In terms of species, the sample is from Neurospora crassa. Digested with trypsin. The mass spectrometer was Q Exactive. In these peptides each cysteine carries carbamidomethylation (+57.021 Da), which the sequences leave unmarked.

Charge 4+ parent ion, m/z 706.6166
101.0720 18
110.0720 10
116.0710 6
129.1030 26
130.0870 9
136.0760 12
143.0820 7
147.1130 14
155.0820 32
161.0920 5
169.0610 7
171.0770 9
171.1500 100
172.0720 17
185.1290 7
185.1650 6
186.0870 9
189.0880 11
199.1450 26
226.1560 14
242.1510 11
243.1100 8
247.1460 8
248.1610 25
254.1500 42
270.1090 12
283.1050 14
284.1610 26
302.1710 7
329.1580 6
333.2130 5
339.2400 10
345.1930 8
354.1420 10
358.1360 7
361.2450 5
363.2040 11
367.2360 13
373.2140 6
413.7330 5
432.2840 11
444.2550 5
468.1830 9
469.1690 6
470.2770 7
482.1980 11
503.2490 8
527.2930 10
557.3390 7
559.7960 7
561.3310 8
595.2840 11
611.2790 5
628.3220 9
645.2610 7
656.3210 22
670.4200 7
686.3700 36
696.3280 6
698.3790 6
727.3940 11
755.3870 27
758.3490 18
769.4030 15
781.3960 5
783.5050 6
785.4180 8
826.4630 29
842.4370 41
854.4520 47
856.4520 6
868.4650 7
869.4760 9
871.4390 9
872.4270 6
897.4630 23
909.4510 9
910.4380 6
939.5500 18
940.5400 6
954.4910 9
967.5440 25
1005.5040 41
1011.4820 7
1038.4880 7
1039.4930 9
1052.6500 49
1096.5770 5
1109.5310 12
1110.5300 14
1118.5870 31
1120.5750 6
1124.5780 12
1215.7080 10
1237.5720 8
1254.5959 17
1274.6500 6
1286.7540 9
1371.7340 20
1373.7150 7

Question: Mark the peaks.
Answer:
- 147.1130: y1+ +K
- 248.1610: y2+ +T
- 361.2450: y3+ +I
- 432.2840: y4+ +A
- 561.3310: y5+ +E
- 698.3790: y6+ +H
- 785.4180: y7+ +S
- 842.4370: y8+ +G
- 1005.5040: y9+ +Y
- 503.2490: y9++
- 1118.5870: y10+ +L
- 559.7960: y10++
- 1371.7340: y13+ +PGV
- 686.3700: y13++
- 199.1450: b2+ +VV
- 527.2930: b5+ +GDR
- 755.3870: b7+ +PM
- 854.4520: b8+ +V
- 967.5440: b9+ +L
- 129.1030: y1-H2O+
- 130.0870: y1-NH3+
- 116.0710: y2-NH3++
- 171.1500: a2+
- 727.3940: a7+
- 826.4630: a8+
- 939.5500: a9+
- 243.1100: internal-GNA
- 254.1500: internal-PGV
- 270.1090: internal-DPG
- 329.1580: internal-GDR
- 354.1420: internal-SHE
- 358.1360: internal-GNAD
- 367.2360: internal-PGVL
- 101.0720: imm(Q)
- 110.0720: imm(H)
- 136.0760: imm(Y)

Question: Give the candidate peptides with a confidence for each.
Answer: VVGDRPMVLQGNADPGVLYGSHEAITK (prob. 0.99)

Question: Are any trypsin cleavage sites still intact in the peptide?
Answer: No missed sites.

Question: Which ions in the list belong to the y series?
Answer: y1, y2, y3, y4, y5, y6, y7, y8, y9, y10 and y13.